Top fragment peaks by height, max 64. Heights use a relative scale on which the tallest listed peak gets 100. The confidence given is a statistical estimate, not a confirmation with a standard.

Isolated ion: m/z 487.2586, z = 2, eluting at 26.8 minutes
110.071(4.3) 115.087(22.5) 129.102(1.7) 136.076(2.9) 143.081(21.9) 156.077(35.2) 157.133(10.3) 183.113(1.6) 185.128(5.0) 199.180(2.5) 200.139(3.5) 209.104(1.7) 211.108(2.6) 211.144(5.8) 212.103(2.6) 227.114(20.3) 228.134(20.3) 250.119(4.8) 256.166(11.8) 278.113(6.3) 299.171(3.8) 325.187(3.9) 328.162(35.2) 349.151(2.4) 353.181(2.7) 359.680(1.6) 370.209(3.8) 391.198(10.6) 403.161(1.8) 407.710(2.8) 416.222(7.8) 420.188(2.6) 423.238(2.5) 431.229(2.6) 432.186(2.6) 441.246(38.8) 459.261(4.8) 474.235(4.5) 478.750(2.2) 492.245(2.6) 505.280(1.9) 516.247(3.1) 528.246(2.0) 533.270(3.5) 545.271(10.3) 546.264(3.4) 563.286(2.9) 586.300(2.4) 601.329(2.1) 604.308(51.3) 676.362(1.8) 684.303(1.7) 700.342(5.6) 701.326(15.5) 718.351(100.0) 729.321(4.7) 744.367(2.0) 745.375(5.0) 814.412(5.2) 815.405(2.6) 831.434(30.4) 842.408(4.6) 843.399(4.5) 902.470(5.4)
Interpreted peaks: 156.077 y1, 227.114 y2, 328.162 y3, 441.246 y4, 604.308 y5, 718.351 y6, 359.680 y6^2, 831.434 y7, 416.222 y7^2, 902.470 y8, 143.081 b2, 256.166 b3, 370.209 b4, 533.270 b5, 209.104 y2-H2O, 423.238 y4-H2O, 586.300 y5-H2O, 700.342 y6-H2O, 701.326 y6-NH3, 814.412 y7-NH3, 407.710 y7-NH3^2, 353.181 b4-NH3, 516.247 b5-NH3, 115.087 a2, 505.280 a5, 478.750 precursor-NH3^2, 157.133 int AI-CO, 185.128 int AI, 200.139 int IN-CO, 228.134 int IN, 250.119 int NY-CO, 278.113 int NY, 299.171 int AIN, 391.198 int INY, 492.245 int NYLT, 110.071 imm. H, 136.076 imm. Y
Plausible peptides:
- AAINYLTAH - 0.99
Modified residues: none
Molecular formula: C44H68N12O13
Mass error: -0.2 ppm
Intensity explained: 85%
Bond coverage: 8 of 8
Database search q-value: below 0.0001
Source protein: Copper-sensing transcriptional repressor CsoR (csoR, A0A0D8FYY4)
Position in protein: 73-81
Organism: Ferrimicrobium acidiphilum

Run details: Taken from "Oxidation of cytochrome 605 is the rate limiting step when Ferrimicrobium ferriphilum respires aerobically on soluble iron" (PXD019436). Biological source: Ferrimicrobium acidiphilum DSM 19497. The sample: strain: DSM 19497; material: cells. Protease: trypsin. Instrument: Orbitrap Fusion, HCD.